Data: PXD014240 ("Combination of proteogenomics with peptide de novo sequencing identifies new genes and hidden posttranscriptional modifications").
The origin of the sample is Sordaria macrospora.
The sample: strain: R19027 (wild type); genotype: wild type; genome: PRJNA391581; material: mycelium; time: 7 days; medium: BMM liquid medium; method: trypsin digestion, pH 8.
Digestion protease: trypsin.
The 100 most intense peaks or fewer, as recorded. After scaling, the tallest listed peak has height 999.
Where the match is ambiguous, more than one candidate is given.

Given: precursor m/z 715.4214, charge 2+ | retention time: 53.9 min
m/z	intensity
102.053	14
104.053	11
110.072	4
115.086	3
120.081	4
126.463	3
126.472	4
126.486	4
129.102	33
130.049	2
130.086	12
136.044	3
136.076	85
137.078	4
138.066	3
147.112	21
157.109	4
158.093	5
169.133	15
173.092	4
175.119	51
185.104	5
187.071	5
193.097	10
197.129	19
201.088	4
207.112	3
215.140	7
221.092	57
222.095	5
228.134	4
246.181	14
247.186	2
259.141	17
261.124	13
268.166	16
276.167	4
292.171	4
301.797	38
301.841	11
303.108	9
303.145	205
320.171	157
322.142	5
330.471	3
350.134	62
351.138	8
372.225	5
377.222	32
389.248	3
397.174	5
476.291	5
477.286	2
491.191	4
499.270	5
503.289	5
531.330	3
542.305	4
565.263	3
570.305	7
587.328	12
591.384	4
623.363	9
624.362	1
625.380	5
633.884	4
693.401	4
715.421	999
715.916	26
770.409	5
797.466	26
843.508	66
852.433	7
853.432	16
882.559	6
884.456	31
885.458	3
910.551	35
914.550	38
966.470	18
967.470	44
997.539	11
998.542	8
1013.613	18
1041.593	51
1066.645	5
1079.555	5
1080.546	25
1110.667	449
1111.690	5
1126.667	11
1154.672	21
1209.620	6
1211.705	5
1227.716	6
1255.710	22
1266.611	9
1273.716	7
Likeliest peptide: YRPVAPIIMITR (prob. 99%)
Mods: none | Formula: C66H112N18O15S | Calculated mass: 1428.8275 Da | Intensity explained: 78% | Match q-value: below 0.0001 | Protein: Pyruvate kinase (SMACR_04927, A0A8S8ZME6) | Species: Sordaria macrospora | Observed mass: 1428.828 Da | Residues whose order the peaks leave open: P6-I7
Fragment ions: 175.119: y1; 276.167: y2; 389.248: y3; 843.508: y7; 914.550: y8; 1013.613: y9; 1110.667: y10; 633.884: y11^2; 320.171: b2; 587.328: b5; 797.466: b7; 910.551: b8; 1041.593: b9; 1154.672: b10; 1255.710: b11; 157.109: y1-H2O; 158.093: y1-NH3; 259.141: y2-NH3; 372.225: y3-NH3; 625.380: y11-NH3^2; 303.145: b2-NH3; 499.270: b4-NH3; 570.305: b5-NH3; 882.559: a8; 715.421: prec^2; 169.133: internal PV-CO; 197.129: internal PV; 215.140: internal IT; 268.166: internal PVA; 591.384: internal PVAPII; 104.053: imm(M); 136.076: imm(Y); 137.078: imm(Y) M+1; 715.916: prec^2 M+1
Probable co-eluting peptide: YGEINNDFVMVK, 2+, precursor 714.84. Ions: 147.112: y1; 221.092: b2; 246.181: y2; 350.134: b3; 377.222: y3; 476.291: y4; 852.433: y7; 966.470: y8; 1079.555: y9